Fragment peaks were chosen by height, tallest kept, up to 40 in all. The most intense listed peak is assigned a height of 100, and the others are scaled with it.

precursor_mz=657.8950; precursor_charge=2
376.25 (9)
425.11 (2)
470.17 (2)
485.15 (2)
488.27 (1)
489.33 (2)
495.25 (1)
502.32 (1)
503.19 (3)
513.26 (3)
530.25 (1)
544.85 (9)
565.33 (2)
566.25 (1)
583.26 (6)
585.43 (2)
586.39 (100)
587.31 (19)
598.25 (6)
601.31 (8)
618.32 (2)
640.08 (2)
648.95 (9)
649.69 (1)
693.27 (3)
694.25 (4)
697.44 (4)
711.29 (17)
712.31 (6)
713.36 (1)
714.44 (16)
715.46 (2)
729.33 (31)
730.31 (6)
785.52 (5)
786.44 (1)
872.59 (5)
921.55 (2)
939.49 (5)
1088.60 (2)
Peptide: LLSESAQPLK[TMT6plex] (99%)
PTMs: a TMT 6/10/11-plex tag on K10; Calculated monoisotopic mass: 1313.7758 Da; Intensity explained: 85%; Bond coverage: 7 of 9; Taxon: Homo sapiens; Precursor neutral mass: 1313.775 Da
Marked peaks: 376.25 is y1 | 425.11 is b4-H2O | 489.33 is y2 | 513.26 is b5-NH3 | 530.25 is b5 | 544.85 is y8++ | 583.26 is b6-H2O | 586.39 is y3 | 587.31 is y3 13C | 601.31 is b6 | 648.95 is prec-H2O++ | 697.44 is y4-NH3 | 711.29 is b7-H2O | 714.44 is y4 | 715.46 is y4 13C | 729.33 is b7 | 730.31 is b7 13C | 785.52 is y5 | 786.44 is y5 13C | 872.59 is y6 | 939.49 is b9

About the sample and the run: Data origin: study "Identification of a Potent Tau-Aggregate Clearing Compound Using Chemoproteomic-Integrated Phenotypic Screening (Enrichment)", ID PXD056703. The sample originates from Homo sapiens. Live SH-SY5Y cells treated with probe (5 µM) ± competitor (25 µM) 30 min; lysis, CuAAC click to biotin-azide, MeOH/CHCl3 precipitation, reduction/alkylation, streptavidin enrichment, on-bead trypsin digestion, TMT labelling, fractionation; Orbitrap Fusion Lumos. Experimental condition: strain: SH-SY5Y; material: cell lysate; extract: streptavidin enrichment of probe-labelled proteins. Cleavage enzyme: trypsin. The instrument in this experiment was Orbitrap Fusion Lumos; ions were fragmented by CID. Fragment m/z values are accurate only to about 0.5.